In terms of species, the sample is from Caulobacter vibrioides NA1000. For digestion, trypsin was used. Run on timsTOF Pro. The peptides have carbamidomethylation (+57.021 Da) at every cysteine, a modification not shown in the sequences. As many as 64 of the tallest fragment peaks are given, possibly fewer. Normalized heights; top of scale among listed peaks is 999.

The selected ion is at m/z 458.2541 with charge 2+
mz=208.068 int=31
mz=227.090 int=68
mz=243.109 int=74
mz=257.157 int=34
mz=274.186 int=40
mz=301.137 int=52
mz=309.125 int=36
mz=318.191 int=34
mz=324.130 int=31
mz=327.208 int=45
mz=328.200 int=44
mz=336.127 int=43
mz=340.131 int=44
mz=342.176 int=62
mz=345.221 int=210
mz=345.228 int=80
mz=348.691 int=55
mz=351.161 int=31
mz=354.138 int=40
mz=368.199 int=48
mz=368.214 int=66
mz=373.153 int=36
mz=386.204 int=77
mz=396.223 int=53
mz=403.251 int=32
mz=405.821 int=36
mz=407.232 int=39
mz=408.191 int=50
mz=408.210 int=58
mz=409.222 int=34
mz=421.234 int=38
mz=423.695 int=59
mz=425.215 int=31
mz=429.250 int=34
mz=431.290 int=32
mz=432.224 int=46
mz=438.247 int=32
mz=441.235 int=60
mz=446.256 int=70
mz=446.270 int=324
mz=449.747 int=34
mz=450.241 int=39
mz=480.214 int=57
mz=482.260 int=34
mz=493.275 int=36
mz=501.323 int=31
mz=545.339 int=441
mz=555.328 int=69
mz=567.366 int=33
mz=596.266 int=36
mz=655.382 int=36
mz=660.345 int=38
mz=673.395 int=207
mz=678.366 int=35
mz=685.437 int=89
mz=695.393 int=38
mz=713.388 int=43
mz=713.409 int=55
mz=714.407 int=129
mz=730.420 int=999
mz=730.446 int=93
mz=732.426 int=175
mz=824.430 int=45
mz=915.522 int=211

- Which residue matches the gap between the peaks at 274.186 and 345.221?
  Gap: 71.035 | Match: alanine (A) | Residue mass: 71.037

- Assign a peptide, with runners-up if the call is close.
  GQGQVTAVR (high)

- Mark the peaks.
  243.109 = b3, 257.157 = y2-17, 274.186 = y2, 328.200 = y3-17, 345.221 = y3, 354.138 = b4-17, 386.204 = internal GQVT, 421.234 = y8-17^2+, 429.250 = y4-17, 446.270 = y4, 449.747 = precursor-17^2+, 545.339 = y5, 655.382 = y6-18, 673.395 = y6, 713.388 = y7-17, 730.420 = y7

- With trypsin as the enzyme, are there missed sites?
  Missed sites: 0.

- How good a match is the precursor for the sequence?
  Using the theoretical m/z of 458.2540, one obtains an error of +0.3 ppm.